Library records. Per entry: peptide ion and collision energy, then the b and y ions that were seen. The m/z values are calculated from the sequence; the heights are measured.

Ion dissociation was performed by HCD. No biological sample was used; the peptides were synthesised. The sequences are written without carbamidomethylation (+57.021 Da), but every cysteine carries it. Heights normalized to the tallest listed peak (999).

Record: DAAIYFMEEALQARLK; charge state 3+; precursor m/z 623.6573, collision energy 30
147.113 20 y(1)
187.071 380 b(2)
258.108 470 b(3)
260.197 20 y(2)
371.193 70 b(4)
416.298 20 y(3)
487.335 50 y(4)
529.304 30 y(9)(2+)
594.824 140 y(10)(2+)
615.394 50 y(5)
668.358 320 y(11)(2+)
728.478 50 y(6)
749.890 999 y(12)(2+)
799.515 50 y(7)
806.432 360 y(13)(2+)
841.950 360 y(14)(2+)
928.557 40 y(8)
1057.600 50 y(9)
1188.641 40 y(10)

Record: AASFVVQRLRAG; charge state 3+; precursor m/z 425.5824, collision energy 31
143.081 130 b(2)
230.114 10 b(3)
350.714 20 y(6)(2+)
400.248 90 y(7)(2+)
416.262 30 y(4)
449.783 250 y(8)(2+)
523.317 240 y(9)(2+)
566.833 999 y(10)(2+)
602.352 280 y(11)(2+)

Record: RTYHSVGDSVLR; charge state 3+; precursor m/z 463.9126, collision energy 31
175.119 130 y(1)
258.156 30 b(2)
279.643 529 b(4)(2+)
288.203 60 y(2)
323.159 709 b(5)(2+)
372.693 70 b(6)(2+)
387.271 50 y(3)
401.204 60 b(7)(2+)
421.219 190 b(3)
458.717 110 b(8)(2+)
474.303 360 y(4)
485.259 20 y(9)(2+)
502.233 60 b(9)(2+)
558.278 270 b(4)
589.330 140 y(5)
617.315 20 y(11)(2+)
645.310 130 b(5)
646.352 999 y(6)
745.420 220 y(7)
832.452 150 y(8)

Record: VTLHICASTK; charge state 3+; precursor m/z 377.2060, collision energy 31
147.113 200 y(1)
201.123 50 b(2)
248.160 100 y(2)
335.193 110 y(3)
406.230 100 y(4)
408.705 999 y(7)(2+)
465.247 100 y(8)(2+)
515.771 160 y(9)(2+)
566.260 390 y(5)
679.344 539 y(6)
816.403 260 y(7)

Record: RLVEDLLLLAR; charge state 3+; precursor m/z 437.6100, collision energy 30
175.119 160 y(1)
236.666 50 y(4)(2+)
246.156 190 y(2)
270.192 20 b(2)
293.208 20 y(5)(2+)
359.240 599 y(3)
369.261 70 b(3)
472.324 999 y(4)
498.303 60 b(4)
585.408 310 y(5)
613.330 869 b(5)
726.414 699 b(6)
813.519 10 y(7)
839.499 260 b(7)
952.583 40 b(8)

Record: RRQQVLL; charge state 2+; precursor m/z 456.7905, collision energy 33
132.102 581 y(1)
245.186 674 y(2)
285.167 697 b(4)(2+)
313.210 186 b(2)
334.701 790 b(5)(2+)
391.243 999 b(6)(2+)
441.268 534 b(3)
569.327 163 b(4)
668.395 163 b(5)
756.473 93 y(6)